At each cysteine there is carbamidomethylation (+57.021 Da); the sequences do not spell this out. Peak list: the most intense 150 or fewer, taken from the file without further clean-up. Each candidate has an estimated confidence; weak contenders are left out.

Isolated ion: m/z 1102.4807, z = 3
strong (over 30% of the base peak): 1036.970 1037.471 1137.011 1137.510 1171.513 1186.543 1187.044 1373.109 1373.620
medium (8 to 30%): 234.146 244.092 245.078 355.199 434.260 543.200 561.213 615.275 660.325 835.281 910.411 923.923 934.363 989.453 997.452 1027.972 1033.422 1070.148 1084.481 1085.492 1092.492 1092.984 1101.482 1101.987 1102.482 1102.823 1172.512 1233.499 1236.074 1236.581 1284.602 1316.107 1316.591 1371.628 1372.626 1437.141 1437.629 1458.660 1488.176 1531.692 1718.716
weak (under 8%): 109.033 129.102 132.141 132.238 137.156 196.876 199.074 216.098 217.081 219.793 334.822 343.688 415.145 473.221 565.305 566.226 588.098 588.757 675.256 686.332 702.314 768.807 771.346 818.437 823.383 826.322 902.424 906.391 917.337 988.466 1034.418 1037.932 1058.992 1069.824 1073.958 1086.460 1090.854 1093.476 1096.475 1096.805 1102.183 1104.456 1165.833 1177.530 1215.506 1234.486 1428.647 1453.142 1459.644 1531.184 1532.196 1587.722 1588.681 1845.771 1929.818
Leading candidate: N[+0.9840]ESTQNCVVAEPEKMESSISSSSEEMSLSK (confident)
PTMs: deamidation on N1
Formula: C131H217N35O58S3
Error: -2.0 ppm
Cleavages seen: 22 of 29
Protein's organism: Homo sapiens
Measured neutral mass: 3304.420 Da
Residues whose order the peaks leave open: N1-E2, S3-T4, P12-E13, K14-M15, S27-L28, S29-K30
Ion assignments: 234.146: y2, 434.260: y4, 565.305: y5, 823.383: y7, 910.411: y8, 997.452: y9, 1084.481: y10, 1171.513: y11, 1284.602: y12, 1371.628: y13, 1458.660: y14, 923.923: y17 2+, 1036.970: y19 2+, 1137.011: y21 2+, 1186.543: y22 2+, 1236.074: y23 2+, 1316.107: y24 2+, 1373.109: y25 2+, 1437.141: y26 2+, 1531.184: y28 2+, 245.078: b2, 561.213: b5, 675.256: b6, 835.281: b7, 934.363: b8, 1033.422: b9, 1104.456: b10, 1233.499: b11, 1718.716: b15, 129.102: y1-H2O, 1027.972: y19-H2O 2+, 1092.492: y20-H2O 2+, 1177.530: y22-H2O 2+, 1428.647: y26-NH3 2+, 415.145: b4-H2O, 543.200: b5-H2O, 917.337: b8-NH3, 1086.460: b10-H2O, 1215.506: b11-H2O, 217.081: a2, 1096.475: p-H2O 3+, 1102.482: p 3+, 355.199: int(PEK), 702.314: int(PEKMES), 1034.418: b9 M+1, 1037.471: y19 2+ M+1, 1085.492: y10 M+1, 1092.984: y20-H2O 2+ M+1, 1093.476: y20-H2O 2+ M+2, 1096.805: p-H2O 3+ M+1, 1102.823: p 3+ M+1, 1137.510: y21 2+ M+1, 1172.512: y11 M+1, 1187.044: y22 2+ M+1, 1236.581: y23 2+ M+1, 1372.626: y13 M+1, 1373.620: y25 2+ M+1, 1531.692: y28 2+ M+1, 1532.196: y28 2+ M+2

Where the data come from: Sample species: Homo sapiens. Protease: trypsin. Fragmentation technique: HCD.